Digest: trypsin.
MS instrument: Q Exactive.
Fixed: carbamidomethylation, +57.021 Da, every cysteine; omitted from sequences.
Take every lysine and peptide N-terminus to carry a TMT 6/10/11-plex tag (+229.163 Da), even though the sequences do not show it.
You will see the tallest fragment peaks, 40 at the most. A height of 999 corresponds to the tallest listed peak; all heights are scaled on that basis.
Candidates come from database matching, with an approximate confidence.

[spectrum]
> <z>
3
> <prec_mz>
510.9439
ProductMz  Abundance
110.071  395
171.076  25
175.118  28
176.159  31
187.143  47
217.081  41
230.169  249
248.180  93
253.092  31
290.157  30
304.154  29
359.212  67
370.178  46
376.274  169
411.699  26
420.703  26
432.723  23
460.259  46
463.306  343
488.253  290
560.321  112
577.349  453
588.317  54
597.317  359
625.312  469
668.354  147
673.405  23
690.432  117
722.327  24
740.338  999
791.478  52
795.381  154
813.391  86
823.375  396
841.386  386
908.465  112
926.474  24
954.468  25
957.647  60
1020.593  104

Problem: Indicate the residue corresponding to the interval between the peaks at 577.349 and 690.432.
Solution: Observed difference: 113.083. Matching residue: leucine or isoleucine (L/I). Residue mass: 113.084.

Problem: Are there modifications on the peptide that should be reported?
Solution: Yes, deamidation on Q2.

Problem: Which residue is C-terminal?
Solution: Lysine, written K.

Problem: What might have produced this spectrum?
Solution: EQ[Deamidated]HDTLNSK
How sure: almost certain

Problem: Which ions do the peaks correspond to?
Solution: 740.338: b4, 625.312: b3, 577.349: y3, 823.375: b5-18, 110.071: imm H, 841.386: b5, 597.317: a3, 463.306: y2, 488.253: b2, 230.169: whole tag, 376.274: y1, 690.432: y4, 560.321: y3-17, 813.391: a5, 359.212: b1, 791.478: y5, 460.259: a2, 217.081: internal DT, 253.092: internal HD, 304.154: b3-18^2+, 954.468: b6, 926.474: a6, 722.327: b4-18, 673.405: y4-17

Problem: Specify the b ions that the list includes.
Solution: b1, b2, b3, b4, b5 and b6.

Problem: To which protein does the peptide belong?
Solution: Uncharacterized protein (NEMVEDRAFT_v1g243450, A7S7W7), residues 504 to 512.

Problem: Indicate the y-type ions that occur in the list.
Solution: y1, y2, y3, y4 and y5.

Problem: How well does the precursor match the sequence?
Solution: m/z calculated: 510.9437. Resulting error: +0.5 ppm.